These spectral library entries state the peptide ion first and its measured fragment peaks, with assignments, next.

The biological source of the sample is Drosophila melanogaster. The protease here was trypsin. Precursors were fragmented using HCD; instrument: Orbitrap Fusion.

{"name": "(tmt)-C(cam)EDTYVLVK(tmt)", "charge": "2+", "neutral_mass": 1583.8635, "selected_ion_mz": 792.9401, "data": [[110.071, 85], [112.873, 65], [116.234, 65], [120.081, 97], [120.511, 67], [133.043, 76, "imm C(cam)"], [133.638, 74], [135.547, 64], [136.076, 103, "imm Y"], [138.055, 321], [148.752, 72], [173.150, 67], [175.119, 229], [176.159, 78], [186.076, 94], [188.159, 114], [197.279, 66], [204.087, 204], [205.175, 78], [209.467, 65], [209.651, 74], [227.965, 276], [230.170, 999, "whole tag"], [311.325, 69], [345.197, 145], [369.375, 66], [376.275, 595, "y1+"], [388.241, 83], [407.268, 73], [434.260, 88], [475.344, 111, "y2+"], [505.220, 68], [505.317, 77], [519.242, 99, "b2+"], [523.345, 98], [533.329, 72], [545.275, 111], [588.429, 168, "y3+"], [616.316, 114], [634.271, 247, "b3+"], [648.375, 100], [662.815, 96], [687.494, 87, "y4+"], [735.318, 121, "b4+"], [783.932, 111, "parent-H2O++"], [805.475, 191], [870.384, 116, "a5+"], [898.383, 247, "b5+"], [997.447, 340, "b6+"], [1048.502, 82], [1087.294, 75], [1110.532, 270, "b7+"], [1426.720, 101], [1427.722, 149], [1429.738, 95], [1430.737, 116]]}
Match confidence: 0.99